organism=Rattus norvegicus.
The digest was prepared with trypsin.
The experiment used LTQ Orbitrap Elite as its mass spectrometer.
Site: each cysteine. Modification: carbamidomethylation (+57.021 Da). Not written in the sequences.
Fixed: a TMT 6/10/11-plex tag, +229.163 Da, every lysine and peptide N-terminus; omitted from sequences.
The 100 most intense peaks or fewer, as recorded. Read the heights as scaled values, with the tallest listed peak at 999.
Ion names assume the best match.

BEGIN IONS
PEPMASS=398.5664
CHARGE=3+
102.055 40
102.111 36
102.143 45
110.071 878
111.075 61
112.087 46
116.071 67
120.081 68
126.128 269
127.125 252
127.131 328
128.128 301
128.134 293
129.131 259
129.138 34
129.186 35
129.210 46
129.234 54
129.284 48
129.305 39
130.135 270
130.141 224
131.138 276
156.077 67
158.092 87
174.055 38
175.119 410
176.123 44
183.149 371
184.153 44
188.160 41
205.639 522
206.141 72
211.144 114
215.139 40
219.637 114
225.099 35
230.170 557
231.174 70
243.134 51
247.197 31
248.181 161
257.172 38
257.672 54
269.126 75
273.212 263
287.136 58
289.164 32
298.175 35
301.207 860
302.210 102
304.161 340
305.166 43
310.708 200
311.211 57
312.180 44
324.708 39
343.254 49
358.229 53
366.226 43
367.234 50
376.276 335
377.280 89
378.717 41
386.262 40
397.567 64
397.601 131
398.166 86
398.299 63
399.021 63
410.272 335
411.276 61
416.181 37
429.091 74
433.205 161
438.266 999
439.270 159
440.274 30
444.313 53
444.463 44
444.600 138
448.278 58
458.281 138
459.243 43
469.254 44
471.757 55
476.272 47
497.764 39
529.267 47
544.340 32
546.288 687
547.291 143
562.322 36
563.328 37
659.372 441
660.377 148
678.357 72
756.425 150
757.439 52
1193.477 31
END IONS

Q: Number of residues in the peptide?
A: Residues: 8.

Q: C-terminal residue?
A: Arginine, symbol R.

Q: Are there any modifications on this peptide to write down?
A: No modification to report.

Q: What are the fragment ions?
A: 175.119 is y1 +R; 304.161 is y2 +E; 433.205 is y3 +E; 546.288 is y4 +L; 659.372 is y5 +L; 756.425 is y6 +P; 378.717 is y6^2; 301.207 is b1 +A; 438.266 is b2 +H; 219.637 is b2^2; 324.708 is b4^2 +PL; 158.092 is y1-17; 287.136 is y2-17; 416.181 is y3-17; 529.267 is y4-17; 273.212 is a1; 410.272 is a2; 183.149 is internal PL-28; 211.144 is internal PL; 215.139 is internal LE-28; 243.134 is internal LE; 102.055 is imm. E; 110.071 is imm. H; 112.087 is imm. R-17; 230.170 is cleaved tag; 126.128 is reporter; 127.125 is reporter; 127.131 is reporter; 128.128 is reporter; 128.134 is reporter; 129.131 is reporter; 129.138 is reporter; 130.135 is reporter; 130.141 is reporter; 131.138 is reporter; 111.075 is imm. H 13C; 176.123 is y1 13C; 184.153 is internal PL-28 13C; 231.174 is cleaved tag 13C; 302.210 is b1 13C; 305.166 is y2 13C; 411.276 is a2 13C; 439.270 is b2 13C; 440.274 is b2 13C2; 547.291 is y4 13C; 660.377 is y5 13C

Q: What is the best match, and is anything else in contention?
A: AHPLLEER
Certainty: near certain

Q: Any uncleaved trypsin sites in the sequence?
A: No site was missed.

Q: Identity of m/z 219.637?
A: m/z 219.637 = b2^2; the first 2 residues (AH), charge 2+.

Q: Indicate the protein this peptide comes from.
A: N-terminal asparagine amidase (Ntan1, Q5BK79), residues 22 to 29.

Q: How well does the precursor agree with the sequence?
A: +0.6 ppm, based on a calculated m/z of 398.5662.